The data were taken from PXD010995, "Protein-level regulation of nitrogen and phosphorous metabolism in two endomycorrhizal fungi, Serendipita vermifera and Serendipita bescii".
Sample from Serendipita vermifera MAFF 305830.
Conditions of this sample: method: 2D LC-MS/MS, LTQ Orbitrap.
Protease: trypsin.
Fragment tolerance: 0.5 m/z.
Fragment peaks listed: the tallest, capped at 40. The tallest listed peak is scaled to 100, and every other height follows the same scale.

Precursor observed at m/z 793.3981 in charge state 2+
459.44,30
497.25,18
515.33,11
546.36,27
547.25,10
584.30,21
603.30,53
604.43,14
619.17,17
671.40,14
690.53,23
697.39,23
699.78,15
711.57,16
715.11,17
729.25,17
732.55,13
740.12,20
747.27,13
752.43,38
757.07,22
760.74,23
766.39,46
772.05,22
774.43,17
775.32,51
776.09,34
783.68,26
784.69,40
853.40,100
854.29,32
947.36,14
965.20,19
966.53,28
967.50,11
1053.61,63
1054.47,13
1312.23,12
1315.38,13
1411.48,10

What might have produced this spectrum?
TSSGSLSISYGSGQVR [0.99]

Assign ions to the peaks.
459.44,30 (y4)
497.25,18 (?)
515.33,11 (b6-H2O)
546.36,27 (y5)
547.25,10 (y5 isotope)
584.30,21 (y11++)
603.30,53 (y6)
604.43,14 (y6 isotope)
619.17,17 (?)
671.40,14 (?)
690.53,23 (y14-H2O++)
697.39,23 (?)
699.78,15 (?)
711.57,16 (?)
715.11,17 (?)
729.25,17 (?)
732.55,13 (?)
740.12,20 (?)
747.27,13 (?)
752.43,38 (?)
757.07,22 (?)
760.74,23 (?)
766.39,46 (y7)
772.05,22 (?)
774.43,17 (?)
775.32,51 (?)
776.09,34 (?)
783.68,26 (?)
784.69,40 (precursor-H2O++)
853.40,100 (y8)
854.29,32 (y8 isotope)
947.36,14 (?)
965.20,19 (?)
966.53,28 (y9)
967.50,11 (y9 isotope)
1053.61,63 (y10)
1054.47,13 (y10 isotope)
1312.23,12 (?)
1315.38,13 (?)
1411.48,10 (?)

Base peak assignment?
It is y8 at m/z 853.40: the last 8 residues (SYGSGQVR), charge 1+.

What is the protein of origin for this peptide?
Peptidase A1 domain-containing protein (M408DRAFT_325851, A0A0C3BQS9), residues 143 to 158.

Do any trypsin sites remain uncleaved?
None were missed.